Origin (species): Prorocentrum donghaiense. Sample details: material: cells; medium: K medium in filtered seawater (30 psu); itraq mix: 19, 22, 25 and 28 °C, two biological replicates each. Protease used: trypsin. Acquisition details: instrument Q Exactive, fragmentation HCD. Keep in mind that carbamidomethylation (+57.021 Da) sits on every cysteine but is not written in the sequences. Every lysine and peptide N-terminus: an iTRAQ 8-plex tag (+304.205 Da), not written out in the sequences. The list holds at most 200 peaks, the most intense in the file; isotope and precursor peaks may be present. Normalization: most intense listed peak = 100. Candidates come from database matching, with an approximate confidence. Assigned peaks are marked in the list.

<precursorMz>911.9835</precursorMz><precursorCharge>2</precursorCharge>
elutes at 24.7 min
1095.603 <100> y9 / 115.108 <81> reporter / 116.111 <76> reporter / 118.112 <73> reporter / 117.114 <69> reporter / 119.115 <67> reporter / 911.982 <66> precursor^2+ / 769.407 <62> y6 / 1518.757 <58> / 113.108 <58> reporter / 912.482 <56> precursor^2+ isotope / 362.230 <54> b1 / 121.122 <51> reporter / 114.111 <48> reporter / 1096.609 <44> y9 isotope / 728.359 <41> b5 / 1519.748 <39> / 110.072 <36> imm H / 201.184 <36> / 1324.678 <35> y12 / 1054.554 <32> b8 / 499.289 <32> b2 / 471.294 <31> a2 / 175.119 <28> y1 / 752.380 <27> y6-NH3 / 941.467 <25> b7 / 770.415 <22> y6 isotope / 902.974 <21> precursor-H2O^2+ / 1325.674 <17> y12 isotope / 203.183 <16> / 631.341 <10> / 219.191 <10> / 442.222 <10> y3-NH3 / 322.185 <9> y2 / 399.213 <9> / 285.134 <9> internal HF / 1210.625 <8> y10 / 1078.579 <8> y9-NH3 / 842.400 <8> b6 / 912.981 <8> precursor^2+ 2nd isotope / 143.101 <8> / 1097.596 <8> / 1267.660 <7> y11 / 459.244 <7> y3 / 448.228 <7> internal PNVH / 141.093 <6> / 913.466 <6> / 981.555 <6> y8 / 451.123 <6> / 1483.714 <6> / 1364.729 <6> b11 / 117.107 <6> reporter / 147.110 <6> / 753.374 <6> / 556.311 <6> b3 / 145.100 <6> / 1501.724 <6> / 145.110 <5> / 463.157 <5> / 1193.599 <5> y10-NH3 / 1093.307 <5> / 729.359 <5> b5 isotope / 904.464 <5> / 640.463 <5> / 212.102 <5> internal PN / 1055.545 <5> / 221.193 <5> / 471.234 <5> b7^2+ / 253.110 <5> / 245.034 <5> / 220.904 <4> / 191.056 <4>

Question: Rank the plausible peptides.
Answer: GHGGN[Deamidated]NVIPNVHFR
Match confidence: high, 99%

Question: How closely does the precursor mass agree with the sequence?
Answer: From the calculated m/z, 911.9843, an error of -0.9 ppm follows.

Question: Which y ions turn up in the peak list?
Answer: y1, y2, y3, y6, y8, y9, y10, y11 and y12.